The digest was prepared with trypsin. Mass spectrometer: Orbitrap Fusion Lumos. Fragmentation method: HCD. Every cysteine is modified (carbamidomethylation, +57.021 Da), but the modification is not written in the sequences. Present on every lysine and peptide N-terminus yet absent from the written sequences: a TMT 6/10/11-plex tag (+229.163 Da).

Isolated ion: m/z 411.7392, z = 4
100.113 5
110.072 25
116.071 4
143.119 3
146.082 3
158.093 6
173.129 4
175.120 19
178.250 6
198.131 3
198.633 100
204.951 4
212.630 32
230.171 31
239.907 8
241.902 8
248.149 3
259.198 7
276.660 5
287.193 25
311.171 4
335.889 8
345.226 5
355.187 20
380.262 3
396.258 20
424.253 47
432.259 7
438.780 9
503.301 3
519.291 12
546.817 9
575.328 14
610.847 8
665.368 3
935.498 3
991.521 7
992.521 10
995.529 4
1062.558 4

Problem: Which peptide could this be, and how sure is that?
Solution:
* GHAGSEKSSGLR, very high

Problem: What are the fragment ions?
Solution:
m/z 110.07: immonium H
m/z 158.09: y1-NH3
m/z 175.12: y1
m/z 212.63: b2++
m/z 230.17: whole tag
m/z 248.15: b3++
m/z 259.20: a1
m/z 276.66: b4++
m/z 287.19: b1
m/z 311.17: b5-H2O++
m/z 345.23: y3
m/z 396.26: a2
m/z 424.25: b2
m/z 432.26: y4
m/z 438.78: y6++
m/z 503.30: y7++
m/z 519.29: y5
m/z 546.82: y8++
m/z 575.33: y9++
m/z 610.85: y10++

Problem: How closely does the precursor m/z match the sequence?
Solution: Since the calculated m/z is 411.7362, the error works out to +7.3 ppm.

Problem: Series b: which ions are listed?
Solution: b1, b2, b3 and b4.